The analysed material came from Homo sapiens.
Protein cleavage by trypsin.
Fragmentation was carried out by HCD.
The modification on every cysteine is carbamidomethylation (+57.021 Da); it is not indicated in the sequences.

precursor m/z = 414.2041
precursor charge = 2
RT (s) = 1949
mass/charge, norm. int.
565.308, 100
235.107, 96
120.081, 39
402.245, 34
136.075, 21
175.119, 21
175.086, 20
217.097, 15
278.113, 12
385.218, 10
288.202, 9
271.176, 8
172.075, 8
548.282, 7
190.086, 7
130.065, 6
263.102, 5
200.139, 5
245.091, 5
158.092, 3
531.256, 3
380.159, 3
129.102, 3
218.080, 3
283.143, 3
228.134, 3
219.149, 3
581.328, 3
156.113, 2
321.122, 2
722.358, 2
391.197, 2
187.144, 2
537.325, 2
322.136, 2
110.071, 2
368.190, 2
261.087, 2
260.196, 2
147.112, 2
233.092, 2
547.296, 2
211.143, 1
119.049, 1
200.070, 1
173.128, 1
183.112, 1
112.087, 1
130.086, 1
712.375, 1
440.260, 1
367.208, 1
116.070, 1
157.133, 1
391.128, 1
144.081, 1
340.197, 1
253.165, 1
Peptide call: DFYNIR, secure, 99%
Modifications: none
Calculated mass: 826.3974 Da
Precursor mass error: -4.5 ppm
Explained intensity: 77%
Backbone bonds with an ion: 5 of 5
Precursor neutral mass: 826.394 Da
Peak identities: y1 = 175.12; y2 = 288.20; y3 = 402.25; y4 = 565.31; y5 = 712.38; b2 = 263.10; y1-17 = 158.09; y2-17 = 271.18; y3-17 = 385.22; y4-18 = 547.30; y4-17 = 548.28; b2-18 = 245.09; a2 = 235.11; internal NI-28 = 200.14; internal NI = 228.13; internal YN = 278.11; internal YNI = 391.20; imm R-17 = 112.09; imm F = 120.08; imm Y = 136.08